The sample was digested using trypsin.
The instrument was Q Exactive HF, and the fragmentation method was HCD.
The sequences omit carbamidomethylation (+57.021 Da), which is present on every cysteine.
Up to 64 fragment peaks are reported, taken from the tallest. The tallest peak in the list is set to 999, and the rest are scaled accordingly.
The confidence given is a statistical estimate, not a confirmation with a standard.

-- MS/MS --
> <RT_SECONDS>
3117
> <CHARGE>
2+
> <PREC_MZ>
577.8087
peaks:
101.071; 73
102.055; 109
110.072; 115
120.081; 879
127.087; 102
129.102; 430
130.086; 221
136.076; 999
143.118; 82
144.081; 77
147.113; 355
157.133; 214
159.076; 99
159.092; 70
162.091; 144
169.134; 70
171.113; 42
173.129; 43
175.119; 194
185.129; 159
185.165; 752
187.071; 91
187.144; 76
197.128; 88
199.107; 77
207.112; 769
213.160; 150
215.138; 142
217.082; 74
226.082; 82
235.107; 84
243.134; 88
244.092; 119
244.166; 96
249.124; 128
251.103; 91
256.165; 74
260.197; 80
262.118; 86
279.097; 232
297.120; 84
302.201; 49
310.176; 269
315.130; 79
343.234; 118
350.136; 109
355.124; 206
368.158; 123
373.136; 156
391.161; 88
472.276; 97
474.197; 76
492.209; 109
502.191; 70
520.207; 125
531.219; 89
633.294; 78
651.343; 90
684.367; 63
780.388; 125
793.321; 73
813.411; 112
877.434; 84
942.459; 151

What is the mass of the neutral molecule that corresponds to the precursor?
1153.603 Da, where the mass equals 2 times (m/z − 1.00728).

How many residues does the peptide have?
Its length is 9 residues.

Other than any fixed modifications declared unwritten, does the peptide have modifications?
None to report.

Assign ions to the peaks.
y1 +K = 147.113, y2 +Y = 310.176, y5 +NFI = 684.367, y6 +E = 813.411, y7 +E = 942.459, b2 +VL = 213.160, y1-18 = 129.102, y1-17 = 130.086, a2 = 185.165, int(EEN-18) = 355.124, int(EEN) = 373.136, int(ENF) = 391.161, int(EENF) = 520.207, Imm-E = 102.055, Imm-F = 120.081, Imm-Y = 136.076

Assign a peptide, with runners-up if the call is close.
VLEENFIYK (prob. 99%)

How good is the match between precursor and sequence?
m/z (calc) = 577.8082; error = +0.8 ppm.

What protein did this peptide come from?
50S ribosomal protein L19, chloroplastic (PTTT1_LOCUS4701, A0A8J9SNI4), residues 67 to 75.